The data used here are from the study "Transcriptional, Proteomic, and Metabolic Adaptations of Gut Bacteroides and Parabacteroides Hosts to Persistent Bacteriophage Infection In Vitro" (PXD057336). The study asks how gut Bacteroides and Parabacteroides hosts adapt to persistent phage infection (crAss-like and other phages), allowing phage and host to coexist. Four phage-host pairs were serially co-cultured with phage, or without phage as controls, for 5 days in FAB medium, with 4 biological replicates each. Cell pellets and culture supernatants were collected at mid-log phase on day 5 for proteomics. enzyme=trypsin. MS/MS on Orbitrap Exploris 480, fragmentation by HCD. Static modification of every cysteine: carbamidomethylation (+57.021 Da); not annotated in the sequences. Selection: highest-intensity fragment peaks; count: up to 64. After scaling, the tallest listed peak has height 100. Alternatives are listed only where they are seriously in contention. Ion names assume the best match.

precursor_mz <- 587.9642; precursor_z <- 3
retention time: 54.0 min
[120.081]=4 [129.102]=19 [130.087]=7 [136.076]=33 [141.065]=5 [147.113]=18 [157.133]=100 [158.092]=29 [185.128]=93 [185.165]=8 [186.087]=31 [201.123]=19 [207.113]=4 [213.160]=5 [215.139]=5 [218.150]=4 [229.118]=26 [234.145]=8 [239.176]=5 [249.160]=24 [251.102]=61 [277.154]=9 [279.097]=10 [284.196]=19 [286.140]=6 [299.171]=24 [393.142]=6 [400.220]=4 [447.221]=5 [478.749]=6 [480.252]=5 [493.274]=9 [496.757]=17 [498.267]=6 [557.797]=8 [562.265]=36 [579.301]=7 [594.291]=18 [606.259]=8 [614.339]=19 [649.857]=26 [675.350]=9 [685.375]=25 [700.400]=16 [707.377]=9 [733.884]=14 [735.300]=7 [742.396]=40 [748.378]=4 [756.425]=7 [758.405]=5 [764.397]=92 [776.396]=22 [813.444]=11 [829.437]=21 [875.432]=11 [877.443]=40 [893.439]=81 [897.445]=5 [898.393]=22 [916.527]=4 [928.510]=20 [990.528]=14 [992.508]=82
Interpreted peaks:
129.102  y1-18
130.087  y1-17
136.076  immonium Y
147.113  y1
201.123  y2-17
218.150  y2
251.102  a2
279.097  b2
393.142  b3
493.274  y9^2
557.797  y10^2
614.339  y11^2
649.857  y12^2
685.375  y13^2
733.884  y14-17^2
742.396  y14^2
758.405  y7
Proposed sequence: DYNAALEARPEINSAK [confident]
Mods: none
Cleavages seen: 9 of 15
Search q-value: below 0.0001
Precursor neutral mass: 1760.871 Da
Order not shown by the fragments: D1-Y2, A8-R9, P10-S14
Probably mixed in: AIVEGINM[+15.9949]VSK [z=2] - b2 185.128, y2 234.145, b3 284.196, y4 480.252, y5 594.291, y6 707.377, y7 764.397, y8 893.439, y9 992.508